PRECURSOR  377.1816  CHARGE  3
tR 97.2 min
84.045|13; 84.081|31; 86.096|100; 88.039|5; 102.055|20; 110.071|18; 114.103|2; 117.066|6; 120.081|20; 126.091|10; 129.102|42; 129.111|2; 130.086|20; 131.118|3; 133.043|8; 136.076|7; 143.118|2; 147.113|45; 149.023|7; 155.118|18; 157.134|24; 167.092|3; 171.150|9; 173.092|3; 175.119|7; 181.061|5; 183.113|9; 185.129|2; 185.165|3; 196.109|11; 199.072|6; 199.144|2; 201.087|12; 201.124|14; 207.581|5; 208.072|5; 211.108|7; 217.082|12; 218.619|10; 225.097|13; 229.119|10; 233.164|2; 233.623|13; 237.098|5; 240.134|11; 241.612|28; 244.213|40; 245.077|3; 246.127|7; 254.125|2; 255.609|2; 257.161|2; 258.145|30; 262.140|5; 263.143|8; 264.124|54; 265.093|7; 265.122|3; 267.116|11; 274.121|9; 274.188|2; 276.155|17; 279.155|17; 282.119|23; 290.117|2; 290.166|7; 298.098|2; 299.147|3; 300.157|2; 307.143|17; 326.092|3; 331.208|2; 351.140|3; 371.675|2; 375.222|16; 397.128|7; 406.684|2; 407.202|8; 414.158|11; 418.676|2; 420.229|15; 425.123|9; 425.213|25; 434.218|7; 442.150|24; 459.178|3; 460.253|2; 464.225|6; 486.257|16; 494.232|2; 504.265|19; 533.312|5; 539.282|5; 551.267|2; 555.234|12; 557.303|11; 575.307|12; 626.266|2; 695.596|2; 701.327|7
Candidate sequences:
#1 [Carbamidomethyl]-SHC[Carbamidomethyl]IAEVEK - uncertain
#2 SH[Carbamidomethyl]C[Carbamidomethyl]IAEVEK - outside chance
Positional isomers that this scan does not fully resolve.
Precursor neutral mass: 1128.523 Da
Fragment ions (best match): 84.045 (imm(E-H2O)) | 84.081 (imm(K-NH3)) | 86.096 (imm(L/I)) | 102.055 (imm(E)) | 110.071 (imm(H)) | 117.066 (a1) | 129.102 (y1-H2O) | 130.086 (y1-NH3) | 133.043 (imm(C(cam))) | 147.113 (y1) | 254.125 (a2) | 258.145 (y2-H2O) | 276.155 (y2) | 282.119 (b2) | 300.157 (AEV internal) | 375.222 (y3) | 414.158 (a3) | 442.150 (b3) | 486.257 (y4-H2O) | 504.265 (y4) | 555.234 (b4) | 575.307 (y5) | 626.266 (b5)

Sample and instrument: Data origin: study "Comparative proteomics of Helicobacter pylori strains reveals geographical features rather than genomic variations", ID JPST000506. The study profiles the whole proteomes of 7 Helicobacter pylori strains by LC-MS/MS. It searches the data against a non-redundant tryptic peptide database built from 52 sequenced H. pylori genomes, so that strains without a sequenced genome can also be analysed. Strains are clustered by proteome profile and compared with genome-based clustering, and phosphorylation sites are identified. Conditions of this sample: organism: Helicobacter pylori. Protein digestion was performed with trypsin.